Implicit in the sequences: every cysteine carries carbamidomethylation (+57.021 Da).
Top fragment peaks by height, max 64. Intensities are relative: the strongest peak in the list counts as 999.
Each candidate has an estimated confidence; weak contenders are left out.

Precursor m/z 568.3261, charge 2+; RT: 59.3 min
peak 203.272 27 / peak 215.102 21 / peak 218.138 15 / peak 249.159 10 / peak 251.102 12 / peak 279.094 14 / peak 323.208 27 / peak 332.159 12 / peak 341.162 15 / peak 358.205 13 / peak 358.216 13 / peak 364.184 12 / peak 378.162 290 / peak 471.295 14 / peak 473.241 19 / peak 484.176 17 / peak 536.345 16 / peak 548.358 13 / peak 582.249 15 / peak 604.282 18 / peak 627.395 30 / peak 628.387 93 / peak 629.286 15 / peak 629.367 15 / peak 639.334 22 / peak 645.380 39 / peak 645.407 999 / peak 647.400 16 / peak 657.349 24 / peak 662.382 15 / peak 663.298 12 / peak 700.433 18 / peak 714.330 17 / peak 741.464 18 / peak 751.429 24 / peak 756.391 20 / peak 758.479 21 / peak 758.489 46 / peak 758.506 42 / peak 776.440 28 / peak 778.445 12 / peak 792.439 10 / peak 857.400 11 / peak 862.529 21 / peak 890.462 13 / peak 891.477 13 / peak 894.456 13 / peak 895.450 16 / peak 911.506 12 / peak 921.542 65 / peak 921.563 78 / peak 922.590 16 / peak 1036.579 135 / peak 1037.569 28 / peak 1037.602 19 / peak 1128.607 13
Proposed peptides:
1. VDYIPFLIR (0.99)
Molecular formula: C56H86N12O13
Intensity explained: 68%
Bonds covered: 5 of 8
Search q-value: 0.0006
From protein: UDP-N-acetyl-D-mannosamine dehydrogenase (NEF87_004315, A0ABY6HWZ4)
Location: 291-299
Matched peaks: 645.407 (y5), 378.162 (b3), 1036.579 (y8), 628.387 (y5-NH3), 921.563 (y7), 758.489 (y6), 323.208 (y5 2+), 215.102 (b2), 473.241 (b4-H2O), 741.464 (y6-NH3), 471.295 (internal IPFL), 548.358 (y4)

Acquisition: Sample source (organism): Candidatus Lokiarchaeum ossiferum. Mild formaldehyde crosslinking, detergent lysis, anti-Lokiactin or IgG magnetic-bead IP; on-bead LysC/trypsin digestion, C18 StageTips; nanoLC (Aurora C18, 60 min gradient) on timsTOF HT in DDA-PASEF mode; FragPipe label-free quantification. Conditions of this sample: material: formaldehyde-crosslinked cell lysate; treatment: anti-Lokiactin antibody pull-down; extract: immunoprecipitation, on-bead digest. Digested with trypsin. The mass spectrometer used for acquisition was timsTOF HT.